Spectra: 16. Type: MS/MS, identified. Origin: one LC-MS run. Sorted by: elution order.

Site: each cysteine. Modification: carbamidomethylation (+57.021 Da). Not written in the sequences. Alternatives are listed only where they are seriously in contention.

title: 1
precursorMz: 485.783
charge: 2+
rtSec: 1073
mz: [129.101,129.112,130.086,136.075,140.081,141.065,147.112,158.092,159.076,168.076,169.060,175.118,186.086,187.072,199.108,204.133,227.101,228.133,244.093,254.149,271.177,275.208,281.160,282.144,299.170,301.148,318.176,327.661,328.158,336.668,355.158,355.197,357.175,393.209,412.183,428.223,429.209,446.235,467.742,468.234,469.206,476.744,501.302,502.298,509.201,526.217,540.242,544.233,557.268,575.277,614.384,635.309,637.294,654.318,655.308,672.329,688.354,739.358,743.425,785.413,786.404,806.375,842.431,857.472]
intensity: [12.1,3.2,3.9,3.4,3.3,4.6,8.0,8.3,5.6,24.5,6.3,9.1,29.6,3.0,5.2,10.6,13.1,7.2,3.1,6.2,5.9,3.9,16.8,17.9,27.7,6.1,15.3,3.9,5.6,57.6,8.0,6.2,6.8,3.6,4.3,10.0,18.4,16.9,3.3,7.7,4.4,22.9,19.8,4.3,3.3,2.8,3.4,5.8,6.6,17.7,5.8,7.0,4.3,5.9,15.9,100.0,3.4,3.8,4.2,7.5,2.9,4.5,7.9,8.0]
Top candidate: INEIPEKK
Certainty: 90%
Fragment ions: 129.101 [y(1)-H2O], 130.086 [y(1)-NH3], 147.112 [y(1)], 228.133 [b(2)], 275.208 [y(2)], 357.175 [b(3)], 501.302 [y(4)], 614.384 [y(5)], 743.425 [y(6)], 857.472 [y(7)]
Probably mixed in: QGLPEQNGK (2+, m/z 485.75): 186.086 [b(2)], 204.133 [y(2)], 299.170 [b(3)], 318.176 [y(3)], 446.235 [y(4)], 575.277 [y(5)], 672.329 [y(6)], 785.413 [y(7)], 842.431 [y(8)]

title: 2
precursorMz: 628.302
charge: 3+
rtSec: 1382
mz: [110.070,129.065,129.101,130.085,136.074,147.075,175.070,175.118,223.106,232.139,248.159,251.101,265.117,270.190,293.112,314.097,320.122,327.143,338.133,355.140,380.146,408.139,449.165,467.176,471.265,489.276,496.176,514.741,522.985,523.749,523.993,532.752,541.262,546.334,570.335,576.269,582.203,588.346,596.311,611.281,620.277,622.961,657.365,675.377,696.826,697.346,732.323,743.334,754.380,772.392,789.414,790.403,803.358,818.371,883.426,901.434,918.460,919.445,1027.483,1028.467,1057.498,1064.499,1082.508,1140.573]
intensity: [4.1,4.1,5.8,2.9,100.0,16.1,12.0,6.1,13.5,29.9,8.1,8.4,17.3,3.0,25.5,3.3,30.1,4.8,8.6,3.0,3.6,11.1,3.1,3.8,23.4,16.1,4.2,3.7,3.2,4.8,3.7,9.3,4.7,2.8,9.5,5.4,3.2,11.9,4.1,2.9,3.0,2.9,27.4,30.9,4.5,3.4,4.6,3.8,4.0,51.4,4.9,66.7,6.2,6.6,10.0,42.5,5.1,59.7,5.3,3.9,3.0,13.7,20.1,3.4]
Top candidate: RLPDNTESNLHDQDTK
Certainty: 90%
Fragment ions: 110.070 [imm(H)], 129.101 [y(1)-H2O], 130.085 [y(1)-NH3], 175.118 [b(3)-H2O^2+], 248.159 [y(2)], 270.190 [b(2)], 576.269 [y(15)^3+], 596.311 [b(5)], 696.826 [b(12)^2+], 743.334 [y(6)], 818.371 [b(14)^2+], 1027.483 [b(9)], 1057.498 [y(9)], 1140.573 [b(10)]

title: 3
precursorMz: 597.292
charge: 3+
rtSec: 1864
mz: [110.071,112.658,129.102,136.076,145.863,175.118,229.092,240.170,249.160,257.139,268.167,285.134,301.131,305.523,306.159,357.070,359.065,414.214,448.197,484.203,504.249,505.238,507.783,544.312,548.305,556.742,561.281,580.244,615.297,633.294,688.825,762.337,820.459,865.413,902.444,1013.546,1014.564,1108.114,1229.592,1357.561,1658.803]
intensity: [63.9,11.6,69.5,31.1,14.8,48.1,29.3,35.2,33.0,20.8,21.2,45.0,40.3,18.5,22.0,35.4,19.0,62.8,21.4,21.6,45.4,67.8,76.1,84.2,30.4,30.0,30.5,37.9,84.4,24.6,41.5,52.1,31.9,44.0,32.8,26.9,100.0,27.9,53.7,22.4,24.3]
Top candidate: IYHFPQNKEENQSR
Certainty: 90%
Fragment ions: 110.071 [imm(H)], 136.076 [imm(Y)], 175.118 [y(1)], 249.160 [a(2)], 414.214 [b(3)], 448.197 [int YHF], 504.249 [y(4)], 561.281 [b(4)], 615.297 [y(10)^2+], 633.294 [y(5)], 688.825 [y(11)^2+], 762.337 [y(6)], 1229.592 [y(10)]

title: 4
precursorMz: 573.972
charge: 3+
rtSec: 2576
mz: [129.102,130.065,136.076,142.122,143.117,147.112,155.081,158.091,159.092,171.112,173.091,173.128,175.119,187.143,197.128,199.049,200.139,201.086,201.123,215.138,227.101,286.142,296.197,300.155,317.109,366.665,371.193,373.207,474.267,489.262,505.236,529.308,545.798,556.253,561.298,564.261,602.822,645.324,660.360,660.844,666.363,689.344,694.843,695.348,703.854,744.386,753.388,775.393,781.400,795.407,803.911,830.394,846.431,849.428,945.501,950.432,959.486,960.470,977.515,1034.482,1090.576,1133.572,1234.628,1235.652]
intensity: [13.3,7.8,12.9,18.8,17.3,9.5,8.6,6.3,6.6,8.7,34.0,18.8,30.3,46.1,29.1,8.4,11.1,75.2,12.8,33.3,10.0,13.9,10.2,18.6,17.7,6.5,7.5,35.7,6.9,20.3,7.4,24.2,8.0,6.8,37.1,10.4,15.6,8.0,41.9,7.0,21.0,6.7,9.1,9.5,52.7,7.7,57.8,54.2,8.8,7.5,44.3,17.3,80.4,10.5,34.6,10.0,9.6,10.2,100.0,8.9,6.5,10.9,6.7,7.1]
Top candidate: ITVSDNLPVDRHPEK
Certainty: 99%
Fragment ions: 129.102 [y(1)-H2O], 147.112 [y(1)], 173.128 [int TV-CO], 187.143 [a(2)], 197.128 [b(2)-H2O], 201.123 [int TV], 215.138 [b(2)], 227.101 [int PE], 296.197 [b(3)-H2O], 317.109 [int SDN], 373.207 [y(3)], 489.262 [y(8)^2+], 545.798 [y(9)^2+], 602.822 [y(10)^2+], 666.363 [y(5)], 694.843 [y(12)-H2O^2+], 695.348 [y(12)-NH3^2+], 703.854 [y(12)^2+], 744.386 [y(13)-H2O^2+], 753.388 [y(13)^2+], 781.400 [y(6)], 795.407 [y(14)-NH3^2+], 803.911 [y(14)^2+], 977.515 [y(8)]
Probably mixed in: AEVADVSEAVR (2+, m/z 573.29): 175.119 [y(1)], 201.086 [b(2)], 300.155 [b(3)], 371.193 [b(4)], 474.267 [y(4)], 561.298 [y(5)], 775.393 [y(7)], 846.431 [y(8)], 945.501 [y(9)]

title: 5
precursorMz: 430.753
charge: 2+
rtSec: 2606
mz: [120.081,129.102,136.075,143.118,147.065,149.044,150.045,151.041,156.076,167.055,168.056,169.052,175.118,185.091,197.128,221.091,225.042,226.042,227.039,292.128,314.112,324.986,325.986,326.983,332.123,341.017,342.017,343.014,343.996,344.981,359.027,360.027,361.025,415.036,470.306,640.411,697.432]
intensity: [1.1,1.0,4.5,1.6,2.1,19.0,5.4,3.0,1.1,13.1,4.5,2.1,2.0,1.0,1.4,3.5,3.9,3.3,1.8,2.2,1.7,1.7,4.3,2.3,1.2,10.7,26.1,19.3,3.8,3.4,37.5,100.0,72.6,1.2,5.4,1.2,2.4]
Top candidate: YGAVPVVR
Certainty: 90%
Fragment ions: 136.075 [imm(Y)], 175.118 [y(1)], 221.091 [b(2)], 292.128 [b(3)], 470.306 [y(4)], 640.411 [y(6)], 697.432 [y(7)]

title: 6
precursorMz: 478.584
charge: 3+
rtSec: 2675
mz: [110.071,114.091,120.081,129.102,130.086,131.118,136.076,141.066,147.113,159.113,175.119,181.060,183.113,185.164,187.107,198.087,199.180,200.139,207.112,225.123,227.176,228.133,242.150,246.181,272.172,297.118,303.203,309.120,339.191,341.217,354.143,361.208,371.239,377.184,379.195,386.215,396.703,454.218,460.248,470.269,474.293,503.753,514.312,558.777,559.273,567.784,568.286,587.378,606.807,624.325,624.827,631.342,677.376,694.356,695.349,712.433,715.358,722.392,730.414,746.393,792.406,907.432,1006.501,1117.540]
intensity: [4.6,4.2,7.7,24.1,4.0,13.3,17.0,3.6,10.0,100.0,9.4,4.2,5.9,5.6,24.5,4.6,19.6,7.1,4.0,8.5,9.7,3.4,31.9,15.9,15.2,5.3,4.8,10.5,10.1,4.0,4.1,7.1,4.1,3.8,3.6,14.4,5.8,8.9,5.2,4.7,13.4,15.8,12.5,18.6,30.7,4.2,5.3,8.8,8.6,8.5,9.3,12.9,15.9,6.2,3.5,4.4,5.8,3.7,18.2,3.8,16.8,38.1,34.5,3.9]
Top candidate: SVLQVDDYKNPR
Certainty: 99%
Fragment ions: 136.076 [imm(Y)], 159.113 [a(2)], 175.119 [y(1)], 187.107 [b(2)], 200.139 [int QV-CO], 228.133 [int QV], 242.150 [int LQ], 272.172 [y(2)], 339.191 [y(5)^2+], 341.217 [int VLQ], 386.215 [y(3)], 396.703 [y(6)^2+], 454.218 [y(7)^2+], 503.753 [y(8)^2+], 514.312 [y(4)], 558.777 [y(9)-H2O^2+], 559.273 [y(9)-NH3^2+], 567.784 [y(9)^2+], 568.286 [y(9)^2+ isotope], 624.325 [y(10)^2+], 624.827 [y(10)^2+ isotope], 677.376 [y(5)], 792.406 [y(6)], 907.432 [y(7)], 1006.501 [y(8)], 1117.540 [y(9)-NH3]

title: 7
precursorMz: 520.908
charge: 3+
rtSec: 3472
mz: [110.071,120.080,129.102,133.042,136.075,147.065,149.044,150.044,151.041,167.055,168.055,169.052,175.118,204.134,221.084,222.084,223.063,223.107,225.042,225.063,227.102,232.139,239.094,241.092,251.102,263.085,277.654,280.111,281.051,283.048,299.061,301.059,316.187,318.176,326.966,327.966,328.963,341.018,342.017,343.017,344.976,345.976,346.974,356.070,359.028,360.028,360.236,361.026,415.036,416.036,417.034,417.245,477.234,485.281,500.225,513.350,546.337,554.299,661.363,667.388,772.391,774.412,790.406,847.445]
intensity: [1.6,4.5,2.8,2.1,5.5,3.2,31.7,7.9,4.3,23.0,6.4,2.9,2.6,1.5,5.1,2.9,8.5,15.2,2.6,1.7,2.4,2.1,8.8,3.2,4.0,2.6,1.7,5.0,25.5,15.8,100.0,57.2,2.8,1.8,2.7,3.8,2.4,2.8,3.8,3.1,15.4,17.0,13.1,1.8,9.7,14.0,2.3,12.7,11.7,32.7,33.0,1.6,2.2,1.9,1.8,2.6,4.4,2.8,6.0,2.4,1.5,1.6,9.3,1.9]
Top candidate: CFEDNDIIHVNGK
Certainty: 90%
Fragment ions: 110.071 [imm(H)], 120.080 [imm(F)], 129.102 [y(1)-H2O], 133.042 [a(1)], 204.134 [y(2)], 277.654 [y(5)^2+], 280.111 [a(2)], 318.176 [y(3)], 417.245 [y(4)], 554.299 [y(5)], 667.388 [y(6)]

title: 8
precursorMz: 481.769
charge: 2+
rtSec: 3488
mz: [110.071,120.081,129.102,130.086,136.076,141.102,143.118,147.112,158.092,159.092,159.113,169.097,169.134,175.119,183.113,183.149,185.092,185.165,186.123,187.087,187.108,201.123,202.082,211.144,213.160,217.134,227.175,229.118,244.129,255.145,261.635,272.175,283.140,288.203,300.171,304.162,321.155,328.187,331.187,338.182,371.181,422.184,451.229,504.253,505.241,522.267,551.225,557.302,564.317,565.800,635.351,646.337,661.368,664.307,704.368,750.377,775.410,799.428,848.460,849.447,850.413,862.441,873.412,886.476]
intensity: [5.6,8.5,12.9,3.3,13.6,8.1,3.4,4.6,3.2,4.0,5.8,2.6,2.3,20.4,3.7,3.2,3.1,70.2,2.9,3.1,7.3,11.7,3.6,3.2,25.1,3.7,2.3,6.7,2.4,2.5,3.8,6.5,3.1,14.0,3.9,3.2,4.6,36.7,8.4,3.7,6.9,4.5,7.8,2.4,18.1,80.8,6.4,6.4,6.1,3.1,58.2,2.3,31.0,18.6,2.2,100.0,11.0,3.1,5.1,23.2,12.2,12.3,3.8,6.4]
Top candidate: IVDIPSYR
Certainty: 99%
Fragment ions: 136.076 [imm(Y)], 158.092 [y(1)-NH3], 175.119 [y(1)], 183.149 [int IP-CO], 185.092 [int PS], 185.165 [a(2)], 201.123 [int DI-CO], 211.144 [int IP], 213.160 [b(2)], 229.118 [int DI], 261.635 [y(4)^2+], 321.155 [y(2)-NH3], 328.187 [b(3)], 338.182 [y(2)], 504.253 [y(4)-H2O], 505.241 [y(4)-NH3], 522.267 [y(4)], 635.351 [y(5)], 750.377 [y(6)], 849.447 [y(7)]

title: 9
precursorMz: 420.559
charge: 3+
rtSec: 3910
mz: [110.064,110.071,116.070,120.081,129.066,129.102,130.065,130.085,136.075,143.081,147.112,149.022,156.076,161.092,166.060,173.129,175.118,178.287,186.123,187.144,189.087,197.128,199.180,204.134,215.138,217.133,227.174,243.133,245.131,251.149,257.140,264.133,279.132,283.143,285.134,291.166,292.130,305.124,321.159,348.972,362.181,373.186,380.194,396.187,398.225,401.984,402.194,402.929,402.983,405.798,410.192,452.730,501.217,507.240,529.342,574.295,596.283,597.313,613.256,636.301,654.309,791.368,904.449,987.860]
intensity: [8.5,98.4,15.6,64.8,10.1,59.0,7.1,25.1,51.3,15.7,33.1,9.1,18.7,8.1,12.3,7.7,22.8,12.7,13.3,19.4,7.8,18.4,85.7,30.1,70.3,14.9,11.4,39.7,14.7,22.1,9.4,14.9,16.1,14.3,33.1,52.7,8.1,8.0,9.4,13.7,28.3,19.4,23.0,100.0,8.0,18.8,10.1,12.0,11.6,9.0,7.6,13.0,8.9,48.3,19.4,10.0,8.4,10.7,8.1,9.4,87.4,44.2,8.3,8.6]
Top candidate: LIEIHFSESGK
Certainty: 99%
Fragment ions: 110.071 [imm(H)], 120.081 [imm(F)], 129.102 [y(1)-H2O], 130.085 [y(1)-NH3], 147.112 [y(1)], 186.123 [y(2)-H2O], 199.180 [a(2)], 204.134 [y(2)], 215.138 [int IE-CO], 227.174 [b(2)], 243.133 [int IE], 251.149 [int IH], 257.140 [int HF-CO], 285.134 [int HF], 291.166 [y(3)], 362.181 [int EIH-H2O], 380.194 [int EIH], 396.187 [y(7)^2+], 402.194 [y(4)-H2O], 452.730 [y(8)^2+], 507.240 [y(5)], 636.301 [y(6)-H2O], 654.309 [y(6)], 791.368 [y(7)], 904.449 [y(8)]

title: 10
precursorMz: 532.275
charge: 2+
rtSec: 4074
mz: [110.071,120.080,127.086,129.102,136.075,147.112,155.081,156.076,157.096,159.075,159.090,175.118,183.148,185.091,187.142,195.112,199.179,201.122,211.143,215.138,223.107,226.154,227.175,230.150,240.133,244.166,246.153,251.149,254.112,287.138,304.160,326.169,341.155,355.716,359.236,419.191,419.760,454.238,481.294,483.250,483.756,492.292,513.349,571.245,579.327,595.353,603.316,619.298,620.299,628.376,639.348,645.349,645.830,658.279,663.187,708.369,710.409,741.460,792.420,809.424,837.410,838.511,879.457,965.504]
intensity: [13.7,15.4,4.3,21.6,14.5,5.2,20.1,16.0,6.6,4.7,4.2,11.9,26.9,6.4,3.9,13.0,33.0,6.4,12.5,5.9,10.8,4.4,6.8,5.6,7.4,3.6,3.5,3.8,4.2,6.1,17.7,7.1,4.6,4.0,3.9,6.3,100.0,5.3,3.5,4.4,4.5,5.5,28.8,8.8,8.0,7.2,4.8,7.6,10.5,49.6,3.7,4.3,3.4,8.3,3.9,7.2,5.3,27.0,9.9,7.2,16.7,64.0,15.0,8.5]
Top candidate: SPSFILDER
Certainty: 90%
Fragment ions: 120.080 [imm(F)], 157.096 [a(2)], 175.118 [y(1)], 185.091 [b(2)], 254.112 [b(3)-H2O], 287.138 [y(2)-NH3], 304.160 [y(2)], 419.191 [b(4)], 645.349 [b(6)], 792.420 [y(6)], 879.457 [y(7)]

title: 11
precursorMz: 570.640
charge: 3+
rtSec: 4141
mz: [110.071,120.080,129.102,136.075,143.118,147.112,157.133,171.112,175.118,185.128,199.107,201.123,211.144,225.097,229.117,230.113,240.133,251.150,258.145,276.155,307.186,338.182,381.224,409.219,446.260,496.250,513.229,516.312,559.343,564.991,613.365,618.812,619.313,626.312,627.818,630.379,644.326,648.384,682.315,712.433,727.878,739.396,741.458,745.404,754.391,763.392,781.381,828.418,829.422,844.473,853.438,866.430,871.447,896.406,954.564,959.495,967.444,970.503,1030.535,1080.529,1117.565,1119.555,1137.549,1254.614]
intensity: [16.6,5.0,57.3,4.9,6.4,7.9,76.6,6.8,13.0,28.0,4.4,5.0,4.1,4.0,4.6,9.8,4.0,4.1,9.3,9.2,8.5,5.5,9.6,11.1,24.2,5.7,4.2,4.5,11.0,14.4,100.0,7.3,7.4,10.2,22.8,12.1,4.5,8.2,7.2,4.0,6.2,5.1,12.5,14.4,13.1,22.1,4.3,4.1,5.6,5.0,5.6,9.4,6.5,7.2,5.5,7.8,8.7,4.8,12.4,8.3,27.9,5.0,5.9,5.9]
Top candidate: ALASLHSADVDAIGLEK
Certainty: 99%
Fragment ions: 110.071 [imm(H)], 129.102 [y(1)-H2O], 143.118 [int IG-CO], 147.112 [y(1)], 157.133 [a(2)], 171.112 [int IG], 185.128 [b(2)], 201.123 [int SL], 225.097 [int HS], 251.150 [int LH], 258.145 [y(2)-H2O], 276.155 [y(2)], 338.182 [int SLH], 409.219 [int ASLH], 446.260 [y(4)], 559.343 [y(5)], 618.812 [y(12)-H2O^2+], 619.313 [y(12)-H2O^2+ isotope], 627.818 [y(12)^2+], 630.379 [y(6)], 727.878 [y(14)^2+], 745.404 [y(7)], 754.391 [y(15)-H2O^2+], 763.392 [y(15)^2+], 844.473 [y(8)], 866.430 [b(9)], 959.495 [y(9)], 1030.535 [y(10)], 1080.529 [b(11)], 1117.565 [y(11)], 1254.614 [y(12)]
Probably mixed in: ESAKDIINVKPLIDR (3+, m/z 571.00): 175.118 [y(1)], 516.312 [y(4)], 613.365 [y(5)], 644.326 [b(6)], 741.458 [y(6)], 871.447 [b(8)], 954.564 [y(8)]

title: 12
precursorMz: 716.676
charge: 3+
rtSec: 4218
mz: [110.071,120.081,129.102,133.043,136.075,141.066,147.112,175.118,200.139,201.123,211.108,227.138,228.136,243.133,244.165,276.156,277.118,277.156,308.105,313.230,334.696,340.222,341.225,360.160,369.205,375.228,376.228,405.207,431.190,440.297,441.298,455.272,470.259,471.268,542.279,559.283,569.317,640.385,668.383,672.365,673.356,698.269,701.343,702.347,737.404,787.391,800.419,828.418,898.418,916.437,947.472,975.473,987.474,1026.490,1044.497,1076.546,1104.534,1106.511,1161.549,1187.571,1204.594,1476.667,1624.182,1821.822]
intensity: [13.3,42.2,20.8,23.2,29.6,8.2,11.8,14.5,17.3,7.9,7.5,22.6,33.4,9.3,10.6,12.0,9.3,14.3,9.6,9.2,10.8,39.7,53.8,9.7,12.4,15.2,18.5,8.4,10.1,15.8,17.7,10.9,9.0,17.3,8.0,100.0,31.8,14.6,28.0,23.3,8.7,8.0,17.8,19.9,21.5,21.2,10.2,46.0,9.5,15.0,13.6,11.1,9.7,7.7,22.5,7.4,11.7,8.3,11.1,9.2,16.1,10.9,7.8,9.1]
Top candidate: RGGALNVCFEGAEDLPGGGGSK
Certainty: 99%
Fragment ions: 120.081 [imm(F)], 129.102 [y(1)-H2O], 133.043 [imm(C(cam))], 147.112 [y(1)], 228.136 [b(5)^2+], 276.156 [b(6)-H2O^2+], 277.118 [int FE], 308.105 [int CF], 334.696 [b(7)^2+], 405.207 [y(5)], 455.272 [b(5)], 559.283 [y(7)], 569.317 [b(6)], 640.385 [a(7)], 668.383 [b(7)], 672.365 [y(8)], 787.391 [y(9)], 800.419 [a(8)], 828.418 [b(8)], 898.418 [y(10)-H2O], 916.437 [y(10)], 975.473 [b(9)], 987.474 [y(11)], 1026.490 [y(12)-H2O], 1044.497 [y(12)], 1104.534 [b(10)], 1161.549 [b(11)], 1476.667 [b(14)]

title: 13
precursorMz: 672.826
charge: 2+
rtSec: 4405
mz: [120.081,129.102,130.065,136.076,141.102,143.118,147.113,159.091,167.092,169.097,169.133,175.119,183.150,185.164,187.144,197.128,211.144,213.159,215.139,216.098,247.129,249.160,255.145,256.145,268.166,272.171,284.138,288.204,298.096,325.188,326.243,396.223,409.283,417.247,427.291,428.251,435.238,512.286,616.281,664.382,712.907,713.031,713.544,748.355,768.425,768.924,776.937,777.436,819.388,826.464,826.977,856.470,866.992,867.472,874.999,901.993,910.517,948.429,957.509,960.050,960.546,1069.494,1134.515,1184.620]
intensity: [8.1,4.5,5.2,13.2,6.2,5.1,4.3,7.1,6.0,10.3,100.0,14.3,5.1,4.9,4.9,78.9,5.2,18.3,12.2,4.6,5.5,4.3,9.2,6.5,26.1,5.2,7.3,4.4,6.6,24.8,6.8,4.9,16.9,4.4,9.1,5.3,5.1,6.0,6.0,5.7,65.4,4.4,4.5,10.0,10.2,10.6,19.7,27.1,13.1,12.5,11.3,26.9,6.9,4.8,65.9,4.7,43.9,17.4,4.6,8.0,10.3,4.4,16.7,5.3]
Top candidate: LPWEASEDELR
Certainty: 90%
Fragment ions: 159.091 [imm(W)], 175.119 [y(1)], 183.150 [a(2)], 211.144 [b(2)], 288.204 [y(2)], 417.247 [y(3)], 616.281 [y(10)^2+], 748.355 [y(6)], 819.388 [y(7)], 948.429 [y(8)], 1134.515 [y(9)]

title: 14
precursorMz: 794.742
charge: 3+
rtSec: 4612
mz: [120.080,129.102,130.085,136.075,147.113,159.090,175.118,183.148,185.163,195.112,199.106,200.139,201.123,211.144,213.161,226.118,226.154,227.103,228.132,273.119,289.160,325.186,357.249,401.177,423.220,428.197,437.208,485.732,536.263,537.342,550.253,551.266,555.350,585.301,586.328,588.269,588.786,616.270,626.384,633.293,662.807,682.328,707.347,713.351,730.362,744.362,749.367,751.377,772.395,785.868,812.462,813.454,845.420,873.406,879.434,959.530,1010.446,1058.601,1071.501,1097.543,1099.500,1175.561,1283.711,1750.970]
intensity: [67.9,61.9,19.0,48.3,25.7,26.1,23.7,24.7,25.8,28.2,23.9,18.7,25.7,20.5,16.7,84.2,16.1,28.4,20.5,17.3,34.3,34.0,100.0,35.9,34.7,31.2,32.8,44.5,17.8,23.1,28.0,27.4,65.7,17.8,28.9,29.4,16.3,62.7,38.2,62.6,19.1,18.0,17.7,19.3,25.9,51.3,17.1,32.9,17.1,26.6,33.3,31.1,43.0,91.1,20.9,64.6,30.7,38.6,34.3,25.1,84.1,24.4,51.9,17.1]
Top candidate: REDSQKEPEPQVFWAPTPLK
Certainty: 99%
Fragment ions: 120.080 [imm(F)], 129.102 [y(1)-H2O], 130.085 [y(1)-NH3], 147.113 [y(1)], 159.090 [imm(W)], 183.148 [int PL-CO], 199.106 [int PT], 200.139 [int QV-CO], 211.144 [int PL], 226.118 [int PQ], 227.103 [int EP], 228.132 [int QV], 325.186 [int PQV], 357.249 [y(3)], 401.177 [b(3)], 428.197 [b(7)-H2O^2+], 437.208 [b(7)^2+], 485.732 [b(8)^2+], 537.342 [y(5)-H2O], 550.253 [b(9)^2+], 555.350 [y(5)], 588.269 [a(5)], 616.270 [b(5)], 626.384 [y(6)], 662.807 [b(11)^2+], 744.362 [b(6)], 785.868 [b(13)^2+], 812.462 [y(7)], 873.406 [b(7)], 959.530 [y(8)], 1058.601 [y(9)], 1071.501 [a(9)], 1099.500 [b(9)], 1283.711 [y(11)]

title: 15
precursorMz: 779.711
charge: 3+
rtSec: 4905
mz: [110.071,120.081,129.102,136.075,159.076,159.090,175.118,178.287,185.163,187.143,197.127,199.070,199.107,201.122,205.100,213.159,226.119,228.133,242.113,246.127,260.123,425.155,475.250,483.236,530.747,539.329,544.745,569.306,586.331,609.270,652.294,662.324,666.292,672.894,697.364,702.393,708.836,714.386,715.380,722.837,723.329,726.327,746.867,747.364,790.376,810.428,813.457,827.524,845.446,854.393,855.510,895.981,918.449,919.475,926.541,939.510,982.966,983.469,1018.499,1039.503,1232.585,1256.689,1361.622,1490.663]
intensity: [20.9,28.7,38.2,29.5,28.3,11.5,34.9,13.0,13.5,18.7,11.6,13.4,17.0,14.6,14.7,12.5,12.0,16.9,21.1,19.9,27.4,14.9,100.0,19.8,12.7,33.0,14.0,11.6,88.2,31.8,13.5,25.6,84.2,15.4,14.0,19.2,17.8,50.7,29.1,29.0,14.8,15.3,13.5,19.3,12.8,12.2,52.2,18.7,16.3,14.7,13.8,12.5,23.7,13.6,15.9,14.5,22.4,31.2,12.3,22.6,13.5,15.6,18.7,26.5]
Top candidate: SATIEEDVASISGRPFSDPGSSK
Certainty: 90%
Fragment ions: 120.081 [imm(F)], 129.102 [y(1)-H2O], 159.076 [b(2)], 242.113 [b(3)-H2O], 260.123 [b(3)], 475.250 [y(5)], 746.867 [y(15)^2+], 747.364 [y(15)^2+ isotope], 918.449 [y(18)^2+], 982.966 [y(19)^2+], 983.469 [y(19)^2+ isotope], 1039.503 [y(20)^2+]

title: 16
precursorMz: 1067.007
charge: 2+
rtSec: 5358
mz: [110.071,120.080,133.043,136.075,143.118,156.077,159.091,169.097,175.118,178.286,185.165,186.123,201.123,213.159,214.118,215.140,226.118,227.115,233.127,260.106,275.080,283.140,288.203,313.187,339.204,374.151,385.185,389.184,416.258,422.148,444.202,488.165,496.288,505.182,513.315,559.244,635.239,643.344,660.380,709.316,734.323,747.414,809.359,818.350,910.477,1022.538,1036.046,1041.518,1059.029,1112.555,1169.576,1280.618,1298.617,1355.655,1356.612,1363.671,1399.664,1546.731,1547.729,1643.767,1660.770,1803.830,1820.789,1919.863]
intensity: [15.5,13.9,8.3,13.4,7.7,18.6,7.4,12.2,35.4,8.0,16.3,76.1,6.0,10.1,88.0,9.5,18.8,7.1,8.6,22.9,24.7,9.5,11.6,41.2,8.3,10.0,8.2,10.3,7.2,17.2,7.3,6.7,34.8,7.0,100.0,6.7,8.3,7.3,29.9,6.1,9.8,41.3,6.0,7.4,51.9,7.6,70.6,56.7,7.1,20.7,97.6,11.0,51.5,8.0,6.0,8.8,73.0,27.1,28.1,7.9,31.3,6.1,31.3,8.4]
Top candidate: NVVCNFTEGAMYSFPQIR
Certainty: 90%
Fragment ions: 120.080 [imm(F)], 133.043 [imm(C(cam))], 136.075 [imm(Y)], 175.118 [y(1)], 186.123 [a(2)], 214.118 [b(2)], 226.118 [int PQ], 260.106 [int VC], 275.080 [int CN], 288.203 [y(2)], 313.187 [b(3)], 339.204 [int PQI], 374.151 [int VCN], 416.258 [y(3)], 422.148 [int CNF], 496.288 [y(4)-NH3], 513.315 [y(4)], 660.380 [y(5)], 734.323 [b(6)], 747.414 [y(6)], 818.350 [b(7)-NH3], 910.477 [y(7)], 1041.518 [y(8)], 1112.555 [y(9)], 1169.576 [y(10)], 1280.618 [y(11)-H2O], 1298.617 [y(11)], 1399.664 [y(12)], 1546.731 [y(13)], 1547.729 [y(13) isotope], 1660.770 [y(14)], 1820.789 [y(15)], 1919.863 [y(16)]

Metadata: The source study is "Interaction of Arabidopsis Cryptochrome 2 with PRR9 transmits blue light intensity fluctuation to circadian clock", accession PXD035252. Source organism: Arabidopsis thaliana. Recorded for this sample: genotype: PRR9:PRR9-GFP transgenic; material: seedlings; treatment: blue light 40 µmol m-2 s-1; time: 5 h blue light from ZT0 (ZT5); medium: MS medium with 3% sucrose; extract: GFP-Trap immunoprecipitation of PRR9-GFP, on-bead trypsin digest. The digestion used trypsin. The peptide ions were fragmented by HCD; the mass spectrometer was Orbitrap Fusion Lumos.